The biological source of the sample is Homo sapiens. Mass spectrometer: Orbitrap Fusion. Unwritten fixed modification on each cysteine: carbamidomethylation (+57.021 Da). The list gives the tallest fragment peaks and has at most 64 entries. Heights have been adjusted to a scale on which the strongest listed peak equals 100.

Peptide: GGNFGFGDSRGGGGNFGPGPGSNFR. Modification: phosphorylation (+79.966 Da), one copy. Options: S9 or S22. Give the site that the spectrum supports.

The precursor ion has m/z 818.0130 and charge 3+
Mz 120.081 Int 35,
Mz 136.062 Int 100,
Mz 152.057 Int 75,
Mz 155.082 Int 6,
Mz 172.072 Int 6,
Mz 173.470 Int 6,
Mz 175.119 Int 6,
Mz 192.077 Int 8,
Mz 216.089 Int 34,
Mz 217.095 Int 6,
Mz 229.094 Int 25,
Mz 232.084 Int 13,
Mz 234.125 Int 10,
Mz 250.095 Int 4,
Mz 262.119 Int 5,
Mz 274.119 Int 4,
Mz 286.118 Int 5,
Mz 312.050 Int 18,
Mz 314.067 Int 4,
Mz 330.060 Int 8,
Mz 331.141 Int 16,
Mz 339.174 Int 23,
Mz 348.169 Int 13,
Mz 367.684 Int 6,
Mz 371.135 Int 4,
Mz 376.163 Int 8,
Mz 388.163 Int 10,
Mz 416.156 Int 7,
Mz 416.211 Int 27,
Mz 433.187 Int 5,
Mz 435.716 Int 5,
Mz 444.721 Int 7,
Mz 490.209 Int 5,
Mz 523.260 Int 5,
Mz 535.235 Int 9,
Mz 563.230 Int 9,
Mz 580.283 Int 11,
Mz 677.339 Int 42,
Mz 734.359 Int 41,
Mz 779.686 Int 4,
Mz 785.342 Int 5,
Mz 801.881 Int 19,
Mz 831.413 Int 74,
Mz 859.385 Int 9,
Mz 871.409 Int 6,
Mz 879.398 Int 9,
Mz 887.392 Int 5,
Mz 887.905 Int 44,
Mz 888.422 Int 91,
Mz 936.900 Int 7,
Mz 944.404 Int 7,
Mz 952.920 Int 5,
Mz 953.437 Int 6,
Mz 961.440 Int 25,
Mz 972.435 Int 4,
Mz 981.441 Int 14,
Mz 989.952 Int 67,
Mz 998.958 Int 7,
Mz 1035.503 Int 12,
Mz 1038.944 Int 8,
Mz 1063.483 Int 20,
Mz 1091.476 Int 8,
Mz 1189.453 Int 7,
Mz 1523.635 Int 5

The site is S9: GGNFGFGDS(ph)RGGGGNFGPGPGSNFR. Placement on S9 fits y6 at 677.339, y7 at 734.359 and y8 at 831.413; placement on S22 does not.

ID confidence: very strong
Assigned peaks:
ion	m/z
immonium F	120.081
internal GP	155.082
internal GN	172.072
y1	175.119
b3	229.094
internal NF-CO	234.125
internal NF	262.119
internal GGGN	286.118
y6++	339.174
a4	348.169
y7++	367.684
b4	376.163
b5-NH3	416.156
y8++	416.211
b5	433.187
y9-H2O++	435.716
y9++	444.721
y4	523.260
b6-NH3	563.230
y5	580.283
y6	677.339
y7	734.359
y17-H3PO4++	801.881
y8	831.413
y18-H3PO4++	859.385
y9-NH3	871.409
y20-H3PO4++	961.440
y21-H3PO4++	989.952
y10	1035.503
y21++	1038.944
y22-H3PO4++	1063.483
b12-H3PO4	1091.476
b12	1189.453
b17-H3PO4	1523.635